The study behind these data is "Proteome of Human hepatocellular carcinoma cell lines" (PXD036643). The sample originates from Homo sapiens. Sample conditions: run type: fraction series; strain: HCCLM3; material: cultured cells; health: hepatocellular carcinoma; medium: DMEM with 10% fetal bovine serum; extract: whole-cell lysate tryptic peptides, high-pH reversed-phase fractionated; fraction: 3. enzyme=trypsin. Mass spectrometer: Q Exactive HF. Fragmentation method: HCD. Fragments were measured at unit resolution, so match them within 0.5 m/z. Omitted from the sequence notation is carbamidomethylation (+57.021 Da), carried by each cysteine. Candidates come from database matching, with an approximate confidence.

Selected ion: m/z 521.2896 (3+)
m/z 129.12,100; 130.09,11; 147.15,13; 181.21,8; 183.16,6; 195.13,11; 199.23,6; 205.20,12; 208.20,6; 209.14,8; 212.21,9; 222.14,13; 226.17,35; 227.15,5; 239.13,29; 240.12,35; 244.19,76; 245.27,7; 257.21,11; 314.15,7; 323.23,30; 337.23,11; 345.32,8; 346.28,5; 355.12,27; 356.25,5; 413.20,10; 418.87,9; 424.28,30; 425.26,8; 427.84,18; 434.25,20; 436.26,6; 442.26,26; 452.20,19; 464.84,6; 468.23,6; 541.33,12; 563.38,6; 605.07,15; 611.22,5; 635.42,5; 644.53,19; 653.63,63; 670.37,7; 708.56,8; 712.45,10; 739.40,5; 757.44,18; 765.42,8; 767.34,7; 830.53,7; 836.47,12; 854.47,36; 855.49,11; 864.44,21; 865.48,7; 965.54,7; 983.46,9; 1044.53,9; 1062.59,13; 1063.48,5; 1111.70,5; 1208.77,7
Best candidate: GARGGNLVTGTQRFK - uncertain; or AGKPPGAEPPSAAAKGR - outside chance
Neutral mass: 1560.847 Da
Fragment annotation under the best match: 129.12: b2 or y1-18, 147.15: y1, 257.21: a3 or b6^2, 442.26: b10^2, 611.22: y11^2, 708.56: b14^2 or y13-18^2